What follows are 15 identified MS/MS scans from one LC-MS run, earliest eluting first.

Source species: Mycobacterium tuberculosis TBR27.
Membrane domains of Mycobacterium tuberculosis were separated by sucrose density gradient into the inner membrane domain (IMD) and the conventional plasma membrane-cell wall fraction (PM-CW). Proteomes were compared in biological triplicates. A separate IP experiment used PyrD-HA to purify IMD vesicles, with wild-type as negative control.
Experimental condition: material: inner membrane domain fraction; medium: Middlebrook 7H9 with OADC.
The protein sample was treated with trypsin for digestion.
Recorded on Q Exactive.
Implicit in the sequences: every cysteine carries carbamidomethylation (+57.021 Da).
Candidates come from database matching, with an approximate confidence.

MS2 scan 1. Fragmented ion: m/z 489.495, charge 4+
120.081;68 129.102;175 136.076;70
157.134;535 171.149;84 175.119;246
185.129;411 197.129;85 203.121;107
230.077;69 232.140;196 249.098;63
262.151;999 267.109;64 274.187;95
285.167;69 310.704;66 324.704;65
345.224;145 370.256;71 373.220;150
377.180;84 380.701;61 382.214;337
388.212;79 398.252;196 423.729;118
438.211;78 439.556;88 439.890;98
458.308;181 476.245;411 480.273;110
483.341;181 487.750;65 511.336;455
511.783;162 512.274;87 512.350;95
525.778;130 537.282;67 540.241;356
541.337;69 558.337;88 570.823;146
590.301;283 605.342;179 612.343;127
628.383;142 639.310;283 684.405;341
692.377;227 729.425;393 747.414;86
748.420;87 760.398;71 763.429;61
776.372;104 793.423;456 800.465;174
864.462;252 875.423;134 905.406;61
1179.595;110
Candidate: RQLLHDMGVEHVYDSR
Confidence in the match: firm
Fragment ions: imm. Y 136.076; y1 175.119; int(EH-H2O) 249.098; y2 262.151; int(EH) 267.109; b2 285.167; b5++ 324.704; a3 370.256; y3 377.180; b6++ 382.214; b3 398.252; b11+++ 439.556; b11+++ M+1 439.890; b8++ 476.245; a4 483.341; b4 511.336; b9++ 525.778; y4 540.241; b10++ 590.301; y5 639.310; b6 763.429; y6 776.372; y7 905.406; b10 1179.595

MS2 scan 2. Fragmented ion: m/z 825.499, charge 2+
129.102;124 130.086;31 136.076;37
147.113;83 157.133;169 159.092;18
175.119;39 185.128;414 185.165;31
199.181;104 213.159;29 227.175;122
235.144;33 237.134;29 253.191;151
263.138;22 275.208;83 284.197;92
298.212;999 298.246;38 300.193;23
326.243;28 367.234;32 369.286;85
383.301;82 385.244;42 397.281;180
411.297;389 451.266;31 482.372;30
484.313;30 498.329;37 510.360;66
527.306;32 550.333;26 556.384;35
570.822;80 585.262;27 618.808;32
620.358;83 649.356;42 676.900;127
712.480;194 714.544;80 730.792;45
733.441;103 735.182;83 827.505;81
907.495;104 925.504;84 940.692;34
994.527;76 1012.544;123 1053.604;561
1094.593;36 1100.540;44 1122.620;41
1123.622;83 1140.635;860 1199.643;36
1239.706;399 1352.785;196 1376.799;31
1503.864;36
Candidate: ALILVSPEDRPALKK
Confidence in the match: firm
Fragment ions: y1-H2O 129.102; y1-NH3 130.086; y1 147.113; a2 157.133; b2 185.128; int(LV-CO) 185.165; int(LI-CO) 199.181; int(LV) 213.159; int(LI) 227.175; y2 275.208; b3 298.212; int(LVS) 300.193; int(ILV) 326.243; a4 383.301; b4 411.297; a5 482.372; b5 510.360; y9++ 527.306; y5 556.384; y10++ 570.822; y11++ 620.358; y12++ 676.900; y6 712.480; y13++ 733.441; y7 827.505; y9 1053.604; y10-H2O 1122.620; y10-NH3 1123.622; y10 1140.635; y11 1239.706; y12 1352.785

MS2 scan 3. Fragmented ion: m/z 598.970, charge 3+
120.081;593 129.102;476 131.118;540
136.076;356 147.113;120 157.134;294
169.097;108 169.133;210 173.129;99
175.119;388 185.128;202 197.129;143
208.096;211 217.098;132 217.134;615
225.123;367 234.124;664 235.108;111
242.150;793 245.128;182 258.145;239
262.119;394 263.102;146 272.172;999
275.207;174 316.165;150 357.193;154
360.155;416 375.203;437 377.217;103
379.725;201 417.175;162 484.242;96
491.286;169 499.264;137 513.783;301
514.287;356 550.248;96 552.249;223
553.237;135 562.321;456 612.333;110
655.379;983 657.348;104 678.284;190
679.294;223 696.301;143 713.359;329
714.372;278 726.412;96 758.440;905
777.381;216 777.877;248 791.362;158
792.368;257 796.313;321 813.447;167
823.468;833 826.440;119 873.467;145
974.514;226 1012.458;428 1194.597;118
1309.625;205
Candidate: LQPFDGYTDPVASEKK
Confidence in the match: firm
Fragment ions: imm. F 120.081; y1-H2O 129.102; imm. Y 136.076; y1 147.113; b2-NH3 225.123; b2 242.150; int(VAS) 258.145; y2 275.207; int(PFD) 360.155; y7++ 379.725; int(PFDG) 417.175; int(PVASE) 484.242; y4 491.286; y5 562.321; int(PVASEK) 612.333; y7 758.440; y14++ 777.381; y14++ M+1 777.877; y8 873.467; y9 974.514; y11 1194.597; y12 1309.625

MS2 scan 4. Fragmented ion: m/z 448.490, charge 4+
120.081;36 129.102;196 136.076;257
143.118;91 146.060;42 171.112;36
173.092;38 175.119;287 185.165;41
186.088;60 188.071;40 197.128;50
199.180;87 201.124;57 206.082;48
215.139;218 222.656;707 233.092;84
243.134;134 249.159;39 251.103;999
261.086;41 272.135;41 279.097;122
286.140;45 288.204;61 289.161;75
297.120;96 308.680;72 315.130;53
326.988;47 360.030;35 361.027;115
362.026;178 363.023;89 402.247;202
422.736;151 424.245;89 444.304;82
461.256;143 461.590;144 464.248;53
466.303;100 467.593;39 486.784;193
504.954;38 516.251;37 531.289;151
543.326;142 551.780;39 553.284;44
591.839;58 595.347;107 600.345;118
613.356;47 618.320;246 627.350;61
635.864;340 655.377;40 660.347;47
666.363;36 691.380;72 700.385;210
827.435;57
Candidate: DYIEANLKVEGDLRR
Confidence in the match: firm
Fragment ions: imm. Y 136.076; y1 175.119; int(AN) 186.088; int(IE-CO) 215.139; y3++ 222.656; int(IE) 243.134; a2 251.103; b2-H2O 261.086; b2 279.097; int(VEG) 286.140; int(EAN-H2O) 297.120; y5++ 308.680; int(EAN) 315.130; y7++ 422.736; y11+++ 424.245; y3 444.304; y8++ 486.784; y13+++ 504.954; y9++ 543.326; y10-NH3++ 591.839; y10++ 600.345; y11-NH3++ 627.350; y11++ 635.864; y12-H2O++ 691.380; y12++ 700.385; y7-NH3 827.435

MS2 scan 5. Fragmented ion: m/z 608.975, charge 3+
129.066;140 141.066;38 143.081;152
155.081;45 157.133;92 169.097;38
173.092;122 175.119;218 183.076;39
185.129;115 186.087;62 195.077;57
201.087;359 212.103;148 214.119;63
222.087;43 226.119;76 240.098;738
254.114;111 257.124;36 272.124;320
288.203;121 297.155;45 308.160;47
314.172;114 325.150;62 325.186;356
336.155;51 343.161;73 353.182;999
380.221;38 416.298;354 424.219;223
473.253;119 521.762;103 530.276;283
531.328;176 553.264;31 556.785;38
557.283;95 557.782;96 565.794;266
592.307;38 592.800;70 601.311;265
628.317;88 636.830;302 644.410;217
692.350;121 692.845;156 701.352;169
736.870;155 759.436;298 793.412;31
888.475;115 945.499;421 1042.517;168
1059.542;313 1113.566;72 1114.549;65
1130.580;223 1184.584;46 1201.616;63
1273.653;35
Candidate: (pyro)-QQLAEAAANGEDIDKLR
Confidence in the match: firm
Fragment ions: int(AA) 143.081; int(LA-CO) 157.133; int(AE-CO) 173.092; y1 175.119; int(AE-H2O) 183.076; int(LA) 185.129; int(AN) 186.087; int(AE) 201.087; a2 212.103; int(AAA) 214.119; b2-H2O 222.087; b2 240.098; int(AEA-H2O) 254.114; int(AAN) 257.124; int(AEA) 272.124; y2 288.203; int(LAE) 314.172; a3 325.186; b3-NH3 336.155; int(AEAA) 343.161; b3 353.182; y6++ 380.221; y3 416.298; b4 424.219; y8++ 473.253; y9-NH3++ 521.762; y9++ 530.276; y4 531.328; b5 553.264; y10-H2O++ 556.785; y10-NH3++ 557.283; y10-NH3++ M+1 557.782; y10++ 565.794; y11-H2O++ 592.307; y11-NH3++ 592.800; y11++ 601.311; y12-NH3++ 628.317; y12++ 636.830; y5 644.410; y13-H2O++ 692.350; y13-NH3++ 692.845; y13++ 701.352; y14++ 736.870; y6 759.436; y15++ 793.412; y7 888.475; y8 945.499; y9-NH3 1042.517; y9 1059.542; y10 1130.580; y11-NH3 1184.584; y11 1201.616

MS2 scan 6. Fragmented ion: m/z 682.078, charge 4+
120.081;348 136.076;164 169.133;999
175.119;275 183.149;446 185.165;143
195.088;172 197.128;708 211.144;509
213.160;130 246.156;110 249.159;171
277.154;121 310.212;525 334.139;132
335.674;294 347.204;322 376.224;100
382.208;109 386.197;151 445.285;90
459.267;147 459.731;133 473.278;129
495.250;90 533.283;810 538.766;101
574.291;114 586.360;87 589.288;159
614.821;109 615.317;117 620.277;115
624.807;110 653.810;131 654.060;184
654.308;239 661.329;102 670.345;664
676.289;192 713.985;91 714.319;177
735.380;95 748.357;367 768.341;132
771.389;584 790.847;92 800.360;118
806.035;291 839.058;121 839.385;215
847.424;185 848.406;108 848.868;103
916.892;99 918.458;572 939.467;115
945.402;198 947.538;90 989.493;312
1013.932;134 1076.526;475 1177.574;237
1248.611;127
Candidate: LPVLYLHGHDDGCATSAFTHWTAR
Confidence in the match: firm
Fragment ions: imm. F 120.081; imm. Y 136.076; int(PV-CO) 169.133; y1 175.119; a2 183.149; int(VL-CO) 185.165; int(HG) 195.088; int(PV) 197.128; b2 211.144; int(VL) 213.160; y2 246.156; int(LY-CO) 249.159; int(LY) 277.154; b3 310.212; y5++ 335.674; y3 347.204; int(VLY) 376.224; y6++ 386.197; y7++ 459.731; int(PVLY) 473.278; y8++ 495.250; y4 533.283; y9++ 538.766; b5 586.360; y10++ 589.288; y11++ 624.807; y23++++ 653.810; y23++++ M+1 654.060; y23++++ M+2 654.308; y5 670.345; y18+++ 676.289; y19+++ 713.985; y19+++ M+1 714.319; y20+++ 768.341; y6 771.389; y14++ 790.847; y21+++ 806.035; y22+++ 839.058; y22+++ M+1 839.385; y16++ 916.892; y7 918.458; y17++ 945.402; y8 989.493; y18++ 1013.932; y9 1076.526; y10 1177.574; y11 1248.611

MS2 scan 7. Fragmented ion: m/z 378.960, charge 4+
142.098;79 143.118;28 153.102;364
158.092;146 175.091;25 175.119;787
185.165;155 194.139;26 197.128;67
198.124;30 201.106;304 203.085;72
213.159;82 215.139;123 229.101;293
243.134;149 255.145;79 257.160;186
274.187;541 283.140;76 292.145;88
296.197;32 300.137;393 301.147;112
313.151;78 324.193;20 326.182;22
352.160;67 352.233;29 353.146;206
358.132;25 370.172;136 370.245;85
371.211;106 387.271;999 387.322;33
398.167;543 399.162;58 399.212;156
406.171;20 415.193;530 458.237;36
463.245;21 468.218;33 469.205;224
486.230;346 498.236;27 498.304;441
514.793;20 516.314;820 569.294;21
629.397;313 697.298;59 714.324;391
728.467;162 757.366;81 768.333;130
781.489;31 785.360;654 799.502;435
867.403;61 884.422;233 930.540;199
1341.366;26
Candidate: KGDNAPMAVIELVR
Confidence in the match: firm
Fragment ions: y1-NH3 158.092; int(MA-CO) 175.091; y1 175.119; int(VI-CO) 185.165; y3++ 194.139; int(PM-CO) 201.106; int(MA) 203.085; int(VI) 213.159; int(IE-CO) 215.139; int(PM) 229.101; int(IE) 243.134; y2-NH3 257.160; y2 274.187; b3-H2O 283.140; b6++ 292.145; int(APM) 300.137; b3 301.147; int(GDNA) 358.132; y3-NH3 370.245; y3 387.271; b4-NH3 398.167; int(PMAV) 399.212; b4 415.193; a5 458.237; b5-H2O 468.218; b5-NH3 469.205; b5 486.230; y4-H2O 498.304; y4 516.314; y5 629.397; b7-NH3 697.298; b7 714.324; y6 728.467; a8 757.366; b8-NH3 768.333; y7-H2O 781.489; b8 785.360; y7 799.502; b9-NH3 867.403; b9 884.422; y8 930.540

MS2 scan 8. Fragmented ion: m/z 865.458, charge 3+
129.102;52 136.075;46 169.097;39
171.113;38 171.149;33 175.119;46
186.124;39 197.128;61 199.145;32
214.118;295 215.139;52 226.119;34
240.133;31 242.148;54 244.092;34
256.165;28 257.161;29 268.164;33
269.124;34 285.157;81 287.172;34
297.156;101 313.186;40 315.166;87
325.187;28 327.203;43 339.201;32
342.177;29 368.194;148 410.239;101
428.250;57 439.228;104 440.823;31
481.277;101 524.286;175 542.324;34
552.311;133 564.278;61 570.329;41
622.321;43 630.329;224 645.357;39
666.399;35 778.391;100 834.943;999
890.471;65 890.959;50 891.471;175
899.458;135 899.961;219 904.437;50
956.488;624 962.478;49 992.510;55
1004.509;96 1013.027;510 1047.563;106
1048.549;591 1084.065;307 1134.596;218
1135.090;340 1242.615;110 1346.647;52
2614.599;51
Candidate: GGVLTAALNEPGAALPDRPATSFVGGR
Confidence in the match: firm
Fragment ions: int(PA) 169.097; y1 175.119; a3 186.124; int(LT-H2O) 197.128; b3 214.118; int(LT) 215.139; int(PGA) 226.119; int(NE) 244.092; int(AAL) 256.165; int(PGAA) 297.156; int(GAAL) 313.186; b4 327.203; b5-H2O 410.239; b5 428.250; b6-H2O 481.277; y10++ 524.286; a7 542.324; b7-H2O 552.311; b7 570.329; y12++ 630.329; y17++ 834.943; y18-NH3++ 890.959; y9 891.471; y18++ 899.458; y18++ M+1 899.961; y19++ 956.488; y20-NH3++ 1004.509; y20++ 1013.027; y10 1047.563; y21++ 1048.549; y22++ 1084.065; y23++ 1134.596; y23++ M+1 1135.090; y12-NH3 1242.615

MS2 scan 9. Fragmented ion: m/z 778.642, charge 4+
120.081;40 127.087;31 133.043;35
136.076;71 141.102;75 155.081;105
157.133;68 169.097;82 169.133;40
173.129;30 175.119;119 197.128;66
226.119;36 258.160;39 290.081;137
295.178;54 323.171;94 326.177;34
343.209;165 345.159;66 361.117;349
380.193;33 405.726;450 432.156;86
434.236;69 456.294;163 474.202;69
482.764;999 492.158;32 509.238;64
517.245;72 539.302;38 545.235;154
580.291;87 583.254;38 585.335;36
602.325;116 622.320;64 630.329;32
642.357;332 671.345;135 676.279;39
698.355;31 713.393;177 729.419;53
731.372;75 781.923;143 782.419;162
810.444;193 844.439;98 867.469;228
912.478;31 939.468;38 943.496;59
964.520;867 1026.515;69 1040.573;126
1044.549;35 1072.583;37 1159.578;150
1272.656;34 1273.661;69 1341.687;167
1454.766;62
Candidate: AICEAMPGPQIHVDVTDLSIPGPAGEIPAR
Confidence in the match: good
Fragment ions: int(PG-CO) 127.087; imm. C(cam) 133.043; int(PA-CO) 141.102; int(PG) 155.081; a2 157.133; int(PA) 169.097; y1 175.119; int(PQ) 226.119; int(CE) 290.081; int(PGPA) 323.171; y3 343.209; b3 345.159; int(CEA) 361.117; int(PGPQ) 380.193; y8++ 405.726; y9++ 434.236; y4 456.294; b4 474.202; y10++ 482.764; int(CEAM) 492.158; int(PGPAGE) 509.238; a5 517.245; y11++ 539.302; b5 545.235; y5 585.335; int(PGPQIH) 630.329; y6 642.357; b6 676.279; y7 713.393; y8 810.444; y9 867.469; y10 964.520

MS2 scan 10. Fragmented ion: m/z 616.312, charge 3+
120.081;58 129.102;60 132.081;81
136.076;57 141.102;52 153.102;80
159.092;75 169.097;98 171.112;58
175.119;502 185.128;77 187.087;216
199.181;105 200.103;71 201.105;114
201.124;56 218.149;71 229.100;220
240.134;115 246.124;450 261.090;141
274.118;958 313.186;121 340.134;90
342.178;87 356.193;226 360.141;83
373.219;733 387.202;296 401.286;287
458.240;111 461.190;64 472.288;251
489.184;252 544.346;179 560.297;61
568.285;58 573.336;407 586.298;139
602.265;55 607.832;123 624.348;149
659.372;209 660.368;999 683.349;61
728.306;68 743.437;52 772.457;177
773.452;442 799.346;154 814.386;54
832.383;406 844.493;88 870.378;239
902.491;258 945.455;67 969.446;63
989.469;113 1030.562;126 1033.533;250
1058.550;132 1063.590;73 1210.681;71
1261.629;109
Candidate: SWIAQPMMELSTVPTR
Confidence in the match: firm
Fragment ions: imm. W 159.092; y1 175.119; int(IA) 185.128; int(AQ) 200.103; int(PM-CO) 201.105; int(LS) 201.124; int(PM) 229.100; a2 246.124; int(ME) 261.090; b2 274.118; int(IAQ) 313.186; y3-NH3 356.193; int(PMM) 360.141; y3 373.219; b3 387.202; b4 458.240; y4 472.288; int(PMME) 489.184; b5-H2O 568.285; y5 573.336; b5 586.298; int(PMMEL) 602.265; y6 660.368; b6 683.349; y7 773.452; b7 814.386; y8 902.491; y9 1033.533; y11 1261.629

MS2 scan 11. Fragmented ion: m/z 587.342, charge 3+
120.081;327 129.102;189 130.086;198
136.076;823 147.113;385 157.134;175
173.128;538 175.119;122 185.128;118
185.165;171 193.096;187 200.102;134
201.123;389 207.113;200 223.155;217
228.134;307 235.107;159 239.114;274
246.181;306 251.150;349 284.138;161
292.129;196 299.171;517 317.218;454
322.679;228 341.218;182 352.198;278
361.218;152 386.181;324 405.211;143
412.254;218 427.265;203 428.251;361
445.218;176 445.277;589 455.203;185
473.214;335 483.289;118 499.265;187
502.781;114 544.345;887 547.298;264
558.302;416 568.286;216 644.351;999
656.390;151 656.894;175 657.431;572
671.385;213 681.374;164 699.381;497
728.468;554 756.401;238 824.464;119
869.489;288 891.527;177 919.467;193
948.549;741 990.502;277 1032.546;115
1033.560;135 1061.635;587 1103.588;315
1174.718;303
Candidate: ISFTHLLGYALVQAVK
Confidence in the match: firm
Fragment ions: imm. F 120.081; y1-H2O 129.102; y1-NH3 130.086; imm. Y 136.076; y1 147.113; int(AL-CO) 157.134; a2 173.128; int(AL) 185.128; int(QA) 200.102; b2 201.123; int(SF-CO) 207.113; int(HL-CO) 223.155; int(VQ) 228.134; int(SF) 235.107; int(TH) 239.114; y2 246.181; int(HL) 251.150; int(GYA) 292.129; int(VQA) 299.171; y3 317.218; int(LVQ) 341.218; int(THL) 352.198; int(FTH) 386.181; int(LGYA) 405.211; int(ALVQ) 412.254; y4-H2O 427.265; y4-NH3 428.251; y4 445.277; int(SFTH) 473.214; int(FTHL) 499.265; y5 544.345; b5-H2O 568.286; y12++ 656.390; y12++ M+1 656.894; y6 657.431; a6 671.385; b6-H2O 681.374; b6 699.381; y7 728.468; b8 869.489; y8 891.527; y9 948.549; b9 1032.546; b9 M+1 1033.560; y10 1061.635; b10 1103.588; y11 1174.718

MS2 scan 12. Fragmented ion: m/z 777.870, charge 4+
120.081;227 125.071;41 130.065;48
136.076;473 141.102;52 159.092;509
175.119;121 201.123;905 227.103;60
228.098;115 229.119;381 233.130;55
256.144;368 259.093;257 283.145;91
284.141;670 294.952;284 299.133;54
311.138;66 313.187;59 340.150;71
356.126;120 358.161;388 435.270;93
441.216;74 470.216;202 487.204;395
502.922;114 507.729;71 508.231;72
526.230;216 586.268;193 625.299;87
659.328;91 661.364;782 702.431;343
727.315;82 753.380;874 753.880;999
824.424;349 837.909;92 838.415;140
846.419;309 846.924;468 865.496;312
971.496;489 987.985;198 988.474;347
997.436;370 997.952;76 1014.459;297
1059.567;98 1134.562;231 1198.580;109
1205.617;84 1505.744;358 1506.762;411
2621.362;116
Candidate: DIEEVMTTSQPWWPADYGHYGPLFIR
Confidence in the match: good
Fragment ions: imm. F 120.081; imm. Y 136.076; imm. W 159.092; y1 175.119; a2 201.123; b2 229.119; int(PW-CO) 256.144; int(EE) 259.093; int(PW) 284.141; b3-H2O 340.150; b3 358.161; y3 435.270; int(PWW) 470.216; b4 487.204; b5 586.268; y6 702.431; y13++ 753.380; y13++ M+1 753.880; y14-NH3++ 837.909; y14-NH3++ M+1 838.415; y14++ 846.419; y14++ M+1 846.924; y7 865.496; y16++ 987.985; y16++ M+1 988.474; y9 1059.567; y10-NH3 1205.617; y13 1505.744; y13 M+1 1506.762

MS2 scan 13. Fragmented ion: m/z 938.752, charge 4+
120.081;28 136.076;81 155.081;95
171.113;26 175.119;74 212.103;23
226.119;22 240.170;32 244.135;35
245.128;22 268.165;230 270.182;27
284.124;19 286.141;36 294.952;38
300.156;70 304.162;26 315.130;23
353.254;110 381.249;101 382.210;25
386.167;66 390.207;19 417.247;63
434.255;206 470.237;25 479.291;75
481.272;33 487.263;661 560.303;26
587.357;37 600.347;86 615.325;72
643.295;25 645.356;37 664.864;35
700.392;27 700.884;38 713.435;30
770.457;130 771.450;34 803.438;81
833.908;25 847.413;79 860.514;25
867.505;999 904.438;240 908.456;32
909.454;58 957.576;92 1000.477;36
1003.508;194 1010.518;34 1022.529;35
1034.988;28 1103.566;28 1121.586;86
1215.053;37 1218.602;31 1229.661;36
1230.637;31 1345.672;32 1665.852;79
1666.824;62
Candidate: IADYPFTTLVPNLGVVSAGEHAFTVADVPGLIPGASR
Confidence in the match: good
Fragment ions: imm. F 120.081; imm. Y 136.076; int(PG) 155.081; y1 175.119; int(PN) 212.103; int(PGA) 226.119; y5++ 244.135; y2-NH3 245.128; int(PGL) 268.165; int(VAD) 286.141; b3 300.156; int(PGLI) 381.249; int(PNLG) 382.210; y4 390.207; y9++ 434.255; y5-NH3 470.237; int(PNLGV) 481.272; y5 487.263; int(PFTTL) 560.303; y6 600.347; y7 713.435; y8 770.457; y8 M+1 771.450; y9 867.505; b9 1022.529; b10-H2O 1103.566; b10 1121.586
Apparently also in the isolation window: VAVFAVGEKADAAVAAGADVVGSDDLIER (3+, m/z 939.15): b2 171.113; b3 270.182; y2 304.162; b4 417.247; b6 587.357; y5 645.356; y7 847.413; y8 904.438; y9 1003.508; b13 1229.661; y13 1345.672

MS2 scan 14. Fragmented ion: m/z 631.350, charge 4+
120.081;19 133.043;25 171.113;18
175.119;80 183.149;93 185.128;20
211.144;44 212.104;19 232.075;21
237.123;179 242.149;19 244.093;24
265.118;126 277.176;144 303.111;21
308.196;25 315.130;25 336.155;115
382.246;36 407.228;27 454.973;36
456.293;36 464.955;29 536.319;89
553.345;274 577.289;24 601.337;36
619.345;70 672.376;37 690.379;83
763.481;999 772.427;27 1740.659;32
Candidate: TYAVLAALQAGDAVACAIPLPPIAR
Confidence in the match: good
Fragment ions: imm. C(cam) 133.043; int(AV) 171.113; y1 175.119; int(IP-CO) 183.149; int(LA) 185.128; int(IP) 211.144; int(AC) 232.075; a2 237.123; int(LQ) 242.149; int(AGD) 244.093; b2 265.118; y5++ 277.176; int(ACA) 303.111; int(PLP) 308.196; int(AGDA) 315.130; b3 336.155; y7++ 382.246; y4 456.293; y5-NH3 536.319; y5 553.345; b6-H2O 601.337; b6 619.345; b7-H2O 672.376; b7 690.379; y7 763.481

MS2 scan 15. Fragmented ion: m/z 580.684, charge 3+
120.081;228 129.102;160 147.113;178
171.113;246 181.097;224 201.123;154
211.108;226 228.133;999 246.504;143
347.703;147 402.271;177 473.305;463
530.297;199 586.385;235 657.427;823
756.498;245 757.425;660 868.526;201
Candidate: VQPTIFAVQVALAAALK
Confidence in the match: firm
Fragment ions: imm. F 120.081; y1-H2O 129.102; y1 147.113; int(AV) 171.113; b2-NH3 211.108; b2 228.133; y4 402.271; y5 473.305; int(PTIFA) 530.297; y6 586.385; y7 657.427; y8 756.498; b7 757.425